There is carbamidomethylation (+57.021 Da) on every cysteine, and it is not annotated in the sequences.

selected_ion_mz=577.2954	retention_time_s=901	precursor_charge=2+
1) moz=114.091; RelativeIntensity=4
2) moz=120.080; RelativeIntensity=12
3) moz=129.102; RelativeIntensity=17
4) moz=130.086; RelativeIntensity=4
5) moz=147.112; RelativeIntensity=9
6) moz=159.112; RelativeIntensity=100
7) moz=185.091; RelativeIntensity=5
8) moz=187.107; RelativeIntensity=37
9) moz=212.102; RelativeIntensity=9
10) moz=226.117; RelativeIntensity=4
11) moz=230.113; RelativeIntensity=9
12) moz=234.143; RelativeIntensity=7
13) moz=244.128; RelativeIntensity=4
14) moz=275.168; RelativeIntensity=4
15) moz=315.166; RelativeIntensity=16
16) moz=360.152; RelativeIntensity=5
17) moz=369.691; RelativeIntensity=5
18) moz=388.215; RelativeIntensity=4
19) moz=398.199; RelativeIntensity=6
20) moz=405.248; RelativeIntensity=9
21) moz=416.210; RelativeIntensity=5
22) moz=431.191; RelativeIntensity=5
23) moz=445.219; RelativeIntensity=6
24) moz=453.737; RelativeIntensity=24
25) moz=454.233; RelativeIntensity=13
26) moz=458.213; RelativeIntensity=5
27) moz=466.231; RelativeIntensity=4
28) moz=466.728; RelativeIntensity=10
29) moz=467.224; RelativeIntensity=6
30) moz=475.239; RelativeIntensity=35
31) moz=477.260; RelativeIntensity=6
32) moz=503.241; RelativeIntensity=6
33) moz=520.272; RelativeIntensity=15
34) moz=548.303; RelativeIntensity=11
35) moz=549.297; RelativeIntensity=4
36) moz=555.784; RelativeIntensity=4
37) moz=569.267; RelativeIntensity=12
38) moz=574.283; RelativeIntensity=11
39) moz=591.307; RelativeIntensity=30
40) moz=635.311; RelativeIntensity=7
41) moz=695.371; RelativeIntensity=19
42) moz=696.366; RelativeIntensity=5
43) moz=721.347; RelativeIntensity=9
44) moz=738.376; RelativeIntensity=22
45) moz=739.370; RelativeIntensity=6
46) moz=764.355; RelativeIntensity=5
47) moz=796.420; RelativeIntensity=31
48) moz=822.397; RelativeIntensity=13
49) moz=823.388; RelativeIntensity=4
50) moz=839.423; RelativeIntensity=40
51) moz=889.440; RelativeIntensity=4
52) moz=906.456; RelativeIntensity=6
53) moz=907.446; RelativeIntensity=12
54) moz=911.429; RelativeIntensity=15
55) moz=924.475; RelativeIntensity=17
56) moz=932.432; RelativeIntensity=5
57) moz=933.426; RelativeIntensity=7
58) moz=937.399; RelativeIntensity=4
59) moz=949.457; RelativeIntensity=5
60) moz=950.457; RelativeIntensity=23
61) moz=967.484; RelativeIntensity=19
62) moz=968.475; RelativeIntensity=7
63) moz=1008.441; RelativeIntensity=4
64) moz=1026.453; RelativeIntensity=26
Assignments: 159.11 is a2+, 839.42 is y7+, 187.11 is b2+, 475.24 is y8-H2O++, 591.31 is y5+, 950.46 is y8-NH3+, 738.38 is y6+, 967.48 is y8+, 129.10 is y1-H2O+, 315.17 is b3+, 520.27 is y4+, 822.40 is y7-NH3+, 120.08 is Imm-F, 574.28 is y5-NH3+, 230.11 is int(QT), 721.35 is y6-NH3+, 212.10 is int(QT-H2O), 147.11 is y1+, 405.25 is y3+, 234.14 is y2+, 398.20 is b4-H2O+, 503.24 is y4-NH3+, 416.21 is b4+, 369.69 is y6++, 388.22 is y3-NH3+, 130.09 is y1-NH3+
Interpretation: SVQTFADK(+43.01)SK
Chance of being right: 90%
Other candidates: nothing close
Elemental formula: C49H80N14O18 | Calculated monoisotopic mass: 1152.5775 Da | Intensity explained: 59% | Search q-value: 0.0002 | Organism: Homo sapiens | Neutral mass: 1152.576 Da | Order not shown by the fragments: S1-V2

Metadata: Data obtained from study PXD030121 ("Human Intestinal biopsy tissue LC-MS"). Species: Homo sapiens. Conditions of this sample: material: colon biopsy tissue; clinical group: severe ulcerative colitis; treatment: none (no infliximab history). The peptides come from proteins digested with trypsin. Setup: Orbitrap Exploris 480, HCD.